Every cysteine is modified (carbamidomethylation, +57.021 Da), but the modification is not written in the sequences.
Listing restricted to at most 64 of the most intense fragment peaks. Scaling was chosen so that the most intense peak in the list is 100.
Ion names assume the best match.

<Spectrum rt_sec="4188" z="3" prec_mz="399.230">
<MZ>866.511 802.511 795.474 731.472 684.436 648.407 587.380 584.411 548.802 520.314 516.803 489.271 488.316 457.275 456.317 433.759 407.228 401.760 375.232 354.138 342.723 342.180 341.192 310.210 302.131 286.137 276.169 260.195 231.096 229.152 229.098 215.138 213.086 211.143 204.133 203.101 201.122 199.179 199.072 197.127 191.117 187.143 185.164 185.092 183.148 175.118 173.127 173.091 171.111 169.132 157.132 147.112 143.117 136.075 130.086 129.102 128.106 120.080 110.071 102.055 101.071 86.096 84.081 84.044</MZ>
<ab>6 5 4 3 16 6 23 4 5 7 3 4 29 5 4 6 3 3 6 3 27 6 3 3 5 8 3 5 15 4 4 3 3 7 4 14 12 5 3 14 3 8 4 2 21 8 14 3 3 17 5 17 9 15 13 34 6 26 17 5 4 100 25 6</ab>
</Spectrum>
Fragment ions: 147.112 is y1 +K | 260.195 is y2 +L | 407.228 is y3 +M(+15.99) | 520.314 is y4 +L | 648.407 is y5 +K | 795.474 is y6 +F | 866.511 is y7 +A | 433.759 is y7++ | 548.802 is y9++ +TE | 201.122 is b2 +VT | 129.102 is y1-H2O | 130.086 is y1-NH3 | 456.317 is y4-CH4SO | 584.411 is y5-CH4SO | 731.472 is y6-CH4SO | 802.511 is y7-CH4SO | 401.760 is y7-CH4SO++ | 489.271 is y8-H2O++ | 516.803 is y9-CH4SO++ | 173.127 is a2 | 302.131 is internal-TEA | 84.044 is immonium E-H2O | 84.081 is immonium K-NH3 | 86.096 is immonium L/I | 102.055 is immonium E | 120.080 is immonium F
Proposed sequence: VTEAFKLM(+15.99)LK - leaning, 70%; VTEAFKIM(+15.99)LK - doubtful, 30%
Mass alone cannot separate the I and L versions.
Measured neutral mass: 1194.668 Da

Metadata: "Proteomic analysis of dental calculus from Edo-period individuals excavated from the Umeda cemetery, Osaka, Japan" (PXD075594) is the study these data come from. Experimental condition: organism: Homo sapiens; material: dental calculus (archaeological). The protease used was trypsin. How were the spectra acquired? On Q Exactive Plus, using HCD.